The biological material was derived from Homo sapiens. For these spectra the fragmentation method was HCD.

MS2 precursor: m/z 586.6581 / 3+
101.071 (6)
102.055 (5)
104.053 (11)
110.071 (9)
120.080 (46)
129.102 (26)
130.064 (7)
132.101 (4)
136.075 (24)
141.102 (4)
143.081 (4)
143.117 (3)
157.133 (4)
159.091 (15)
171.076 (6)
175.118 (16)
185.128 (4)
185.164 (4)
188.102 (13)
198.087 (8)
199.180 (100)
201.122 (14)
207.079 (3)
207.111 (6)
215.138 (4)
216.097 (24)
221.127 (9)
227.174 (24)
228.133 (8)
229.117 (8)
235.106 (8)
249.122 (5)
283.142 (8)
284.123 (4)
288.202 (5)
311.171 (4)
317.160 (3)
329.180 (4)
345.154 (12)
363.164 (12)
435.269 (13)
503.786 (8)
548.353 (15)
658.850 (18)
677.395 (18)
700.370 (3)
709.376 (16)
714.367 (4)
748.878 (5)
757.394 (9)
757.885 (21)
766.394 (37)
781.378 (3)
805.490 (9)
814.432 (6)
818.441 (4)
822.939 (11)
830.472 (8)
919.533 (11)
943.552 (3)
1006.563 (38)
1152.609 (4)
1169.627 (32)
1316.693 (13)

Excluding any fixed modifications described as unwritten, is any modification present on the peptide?
Nope.

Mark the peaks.
175.12 -> y1 +R, 288.20 -> y2 +L, 435.27 -> y3 +F, 548.35 -> y4 +I, 677.40 -> y5 +E, 805.49 -> y6 +K, 919.53 -> y7 +N, 1006.56 -> y8 +S, 503.79 -> y8²⁺, 1169.63 -> y9 +Y, 1316.69 -> y10 +F, 658.85 -> y10²⁺, 709.38 -> y11²⁺ +T, 766.39 -> y12²⁺ +N, 822.94 -> y13²⁺ +I, 227.17 -> b2 +II, 1152.61 -> y9-NH3, 700.37 -> y11-H2O²⁺, 757.39 -> y12-H2O²⁺, 757.89 -> y12-NH3²⁺, 199.18 -> a2, 188.10 -> int(NT-CO), 198.09 -> int(NT-H2O), 216.10 -> int(NT), 221.13 -> int(TF-CO), 228.13 -> int(IN), 249.12 -> int(TF), 311.17 -> int(INT-H2O), 329.18 -> int(INT), 345.15 -> int(NTF-H2O), 363.16 -> int(NTF), 102.06 -> immonium E, 120.08 -> immonium F, 136.08 -> immonium Y

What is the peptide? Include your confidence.
- IINTFYSNKEIFLR: confident, 99%